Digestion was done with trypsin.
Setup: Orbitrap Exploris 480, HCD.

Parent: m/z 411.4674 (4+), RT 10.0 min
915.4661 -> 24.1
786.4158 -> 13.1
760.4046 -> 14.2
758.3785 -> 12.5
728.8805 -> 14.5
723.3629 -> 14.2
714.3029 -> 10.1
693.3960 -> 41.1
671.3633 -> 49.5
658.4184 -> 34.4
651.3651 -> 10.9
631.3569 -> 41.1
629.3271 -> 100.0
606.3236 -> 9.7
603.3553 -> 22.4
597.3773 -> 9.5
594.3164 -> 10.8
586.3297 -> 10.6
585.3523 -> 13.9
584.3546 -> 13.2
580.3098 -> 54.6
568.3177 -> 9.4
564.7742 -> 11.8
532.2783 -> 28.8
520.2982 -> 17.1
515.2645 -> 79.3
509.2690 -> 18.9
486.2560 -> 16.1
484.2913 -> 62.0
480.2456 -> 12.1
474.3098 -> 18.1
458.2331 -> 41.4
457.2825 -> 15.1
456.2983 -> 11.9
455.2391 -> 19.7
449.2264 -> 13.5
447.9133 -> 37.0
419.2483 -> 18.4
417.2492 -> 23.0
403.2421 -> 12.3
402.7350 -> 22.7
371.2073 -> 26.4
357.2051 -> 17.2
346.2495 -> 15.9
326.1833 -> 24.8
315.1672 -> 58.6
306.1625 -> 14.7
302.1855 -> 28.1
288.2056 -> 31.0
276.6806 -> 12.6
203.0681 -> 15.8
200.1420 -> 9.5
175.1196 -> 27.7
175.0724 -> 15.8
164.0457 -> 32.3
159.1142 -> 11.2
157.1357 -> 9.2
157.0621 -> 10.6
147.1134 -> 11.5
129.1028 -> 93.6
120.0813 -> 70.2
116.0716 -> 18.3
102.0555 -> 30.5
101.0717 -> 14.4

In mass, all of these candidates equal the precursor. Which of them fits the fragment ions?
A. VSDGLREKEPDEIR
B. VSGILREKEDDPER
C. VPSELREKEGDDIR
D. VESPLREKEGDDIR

Option: A; peptide: VSDGLREKEPDEIR.

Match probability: 0.99
Labelled peaks: 175.1196 = y1, 288.2056 = y2, 417.2492 = y3, 532.2783 = y4, 629.3271 = y5, 315.1672 = y5++, 758.3785 = y6, 671.3633 = y11++, 447.9133 = y11+++, 728.8805 = y12++, 486.2560 = y12+++, 515.2645 = y13+++, 306.1625 = b6-NH3++, 159.1142 = a2, 102.0555 = imm. E
Further peaks fit a co-eluting peptide: VRDLFEQAKK, 3+, precursor 411.91. Ions: 147.1134 = y1, 346.2495 = y3, 371.2073 = b3, 474.3098 = y4, 484.2913 = b4, 603.3553 = y5, 760.4046 = b6